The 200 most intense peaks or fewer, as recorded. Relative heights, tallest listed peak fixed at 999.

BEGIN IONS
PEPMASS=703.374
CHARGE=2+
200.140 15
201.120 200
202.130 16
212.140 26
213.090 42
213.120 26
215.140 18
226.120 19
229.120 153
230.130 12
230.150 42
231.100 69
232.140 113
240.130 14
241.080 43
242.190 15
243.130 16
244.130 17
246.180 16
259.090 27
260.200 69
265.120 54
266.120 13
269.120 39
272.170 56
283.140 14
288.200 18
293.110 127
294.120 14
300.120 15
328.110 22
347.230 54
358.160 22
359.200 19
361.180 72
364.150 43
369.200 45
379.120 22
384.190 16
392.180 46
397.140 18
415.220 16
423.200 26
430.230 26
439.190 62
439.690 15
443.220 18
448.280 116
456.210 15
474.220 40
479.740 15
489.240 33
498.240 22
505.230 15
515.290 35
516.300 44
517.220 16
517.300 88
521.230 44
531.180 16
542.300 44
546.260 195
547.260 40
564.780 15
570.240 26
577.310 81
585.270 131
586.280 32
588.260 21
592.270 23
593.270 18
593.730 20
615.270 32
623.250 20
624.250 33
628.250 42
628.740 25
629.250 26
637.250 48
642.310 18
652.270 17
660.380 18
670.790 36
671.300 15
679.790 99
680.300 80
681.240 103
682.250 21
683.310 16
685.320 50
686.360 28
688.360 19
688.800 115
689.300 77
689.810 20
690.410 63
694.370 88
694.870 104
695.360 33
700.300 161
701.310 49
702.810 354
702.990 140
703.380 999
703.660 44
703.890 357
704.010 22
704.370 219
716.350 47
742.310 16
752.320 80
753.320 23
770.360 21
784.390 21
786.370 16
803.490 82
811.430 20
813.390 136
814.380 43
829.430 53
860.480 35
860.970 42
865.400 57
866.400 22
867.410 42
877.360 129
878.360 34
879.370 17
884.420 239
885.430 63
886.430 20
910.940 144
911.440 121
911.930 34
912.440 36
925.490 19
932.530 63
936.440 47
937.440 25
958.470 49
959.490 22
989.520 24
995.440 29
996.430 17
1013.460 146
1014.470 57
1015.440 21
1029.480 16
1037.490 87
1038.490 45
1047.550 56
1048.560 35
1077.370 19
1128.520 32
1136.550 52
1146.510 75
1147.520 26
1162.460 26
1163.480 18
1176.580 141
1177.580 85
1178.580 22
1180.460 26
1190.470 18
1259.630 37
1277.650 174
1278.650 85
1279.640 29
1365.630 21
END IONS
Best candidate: KTEDELLETSLK
Match confidence: 0.99
Competing matches: nothing close
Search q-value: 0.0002
Measured neutral mass: 1404.733 Da
Specificity: one end was not made by the enzyme
Residues whose order the peaks leave open: none
Interpreted peaks: [(212.14, "b2-H2O"), (213.12, "b2-NH3"), (230.15, "b2"), (260.20, "y2"), (347.23, "y3"), (358.16, "int(DEL)"), (415.22, "b7++"), (448.28, "y4"), (456.21, "b4-H2O"), (474.22, "b4"), (479.74, "b8++"), (564.78, "b10-H2O++"), (577.31, "y5"), (690.41, "y6"), (694.37, "p-H2O++"), (694.87, "p-NH3++"), (703.38, "p++"), (716.35, "b6"), (803.49, "y7"), (811.43, "b7-H2O"), (829.43, "b7"), (932.53, "y8"), (958.47, "b8"), (1047.55, "y9"), (1048.56, "y9 iso1"), (1128.52, "b10-H2O"), (1176.58, "y10"), (1177.58, "y10 iso1"), (1178.58, "y10 iso2"), (1259.63, "b11"), (1277.65, "y11"), (1278.65, "y11 iso1")]

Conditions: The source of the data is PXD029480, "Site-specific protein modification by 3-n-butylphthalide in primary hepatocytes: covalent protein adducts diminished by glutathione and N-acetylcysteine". Taxonomy: Rattus norvegicus. Cleaved with trypsin. The mass spectrometer used for acquisition was Q Exactive HF-X.